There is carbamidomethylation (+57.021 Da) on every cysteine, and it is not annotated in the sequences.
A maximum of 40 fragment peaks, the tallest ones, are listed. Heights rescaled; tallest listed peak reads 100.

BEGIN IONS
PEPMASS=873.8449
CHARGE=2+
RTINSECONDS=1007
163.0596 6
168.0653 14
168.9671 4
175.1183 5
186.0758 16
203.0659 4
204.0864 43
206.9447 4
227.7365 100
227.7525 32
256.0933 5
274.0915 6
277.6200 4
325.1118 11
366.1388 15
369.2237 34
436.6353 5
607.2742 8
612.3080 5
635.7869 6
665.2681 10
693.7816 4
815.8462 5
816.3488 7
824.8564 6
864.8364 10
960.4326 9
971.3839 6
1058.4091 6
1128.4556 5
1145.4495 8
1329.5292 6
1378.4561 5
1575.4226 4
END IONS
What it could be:
#1 ASDSGPSSSSSSSSS(ph)PPR, low
#2 ASDSGPSSSSSSS(ph)SSPPR, very low
#3 ASDSGPSSSSSSSS(ph)SPPR, very low
Precursor neutral mass: 1745.675 Da
Explained peaks (top candidate): 175.1183 y1, 256.0933 b3-H2O, 369.2237 y3, 612.3080 y6-H3PO4, 665.2681 y13^2, 693.7816 y14^2, 824.8564 parent-H3PO4^2, 864.8364 parent-H2O^2, 960.4326 y10-H3PO4, 971.3839 y9, 1058.4091 y10, 1145.4495 y11, 1329.5292 y13, 1378.4561 b15

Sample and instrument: The digestion used trypsin. Fragmented using HCD.